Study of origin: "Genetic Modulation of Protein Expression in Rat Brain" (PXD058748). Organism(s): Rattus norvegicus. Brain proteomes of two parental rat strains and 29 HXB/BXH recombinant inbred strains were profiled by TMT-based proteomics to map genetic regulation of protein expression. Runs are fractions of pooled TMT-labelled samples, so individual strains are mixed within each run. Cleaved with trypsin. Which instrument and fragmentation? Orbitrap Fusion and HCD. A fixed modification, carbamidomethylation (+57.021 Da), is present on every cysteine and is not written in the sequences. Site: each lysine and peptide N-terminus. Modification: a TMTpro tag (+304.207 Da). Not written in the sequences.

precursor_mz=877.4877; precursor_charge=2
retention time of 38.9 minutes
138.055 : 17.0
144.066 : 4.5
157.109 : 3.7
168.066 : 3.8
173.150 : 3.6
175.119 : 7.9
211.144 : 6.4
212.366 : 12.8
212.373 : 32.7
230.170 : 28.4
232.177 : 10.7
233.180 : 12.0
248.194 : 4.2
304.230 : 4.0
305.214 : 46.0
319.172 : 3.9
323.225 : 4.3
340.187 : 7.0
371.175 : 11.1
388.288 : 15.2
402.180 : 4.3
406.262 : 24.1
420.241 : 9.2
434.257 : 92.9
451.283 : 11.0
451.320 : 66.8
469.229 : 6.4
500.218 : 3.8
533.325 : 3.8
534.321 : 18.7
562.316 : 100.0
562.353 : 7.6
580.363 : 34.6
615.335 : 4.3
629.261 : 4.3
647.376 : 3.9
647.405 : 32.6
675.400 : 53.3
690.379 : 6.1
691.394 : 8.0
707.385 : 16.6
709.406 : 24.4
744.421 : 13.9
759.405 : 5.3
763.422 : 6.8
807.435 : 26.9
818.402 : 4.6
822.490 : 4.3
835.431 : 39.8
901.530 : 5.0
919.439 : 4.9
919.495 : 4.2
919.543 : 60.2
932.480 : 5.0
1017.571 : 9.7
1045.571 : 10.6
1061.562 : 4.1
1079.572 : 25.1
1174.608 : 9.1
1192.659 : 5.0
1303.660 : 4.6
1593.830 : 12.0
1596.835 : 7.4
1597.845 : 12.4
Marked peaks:
- 451.32: y1+
- 580.36: y2+
- 709.41: y3+
- 822.49: y4+
- 919.54: y5+
- 1079.57: y6+
- 1192.66: y7+
- 434.26: b1+
- 562.32: b2+
- 675.40: b3+
- 835.43: b4+
- 932.48: b5+
- 1045.57: b6+
- 1174.61: b7+
- 1303.66: b8+
- 562.35: y2-H2O+
- 691.39: y3-H2O+
- 901.53: y5-H2O+
- 1061.56: y6-H2O+
- 818.40: b4-NH3+
- 406.26: a1+
- 534.32: a2+
- 647.41: a3+
- 807.44: a4+
- 1017.57: a6+
- 211.14: int(PL)
- 340.19: int(PLE)
- 371.18: int(ICP)
- 402.18: int(QIC)
- 469.23: int(PLEE)
- 500.22: int(CPLE)
- 305.21: whole tag
Peptide: EQICPLEEK
Match probability: 99%
Lower-ranked matches: none found
Modifications: only the fixed ones
Mass error: +1.8 ppm
Matched intensity: 72%
Backbone bonds with an ion: 8 of 8
Taxon: Rattus norvegicus
Measured neutral mass: 1752.961 Da
Stretches of unproven order: none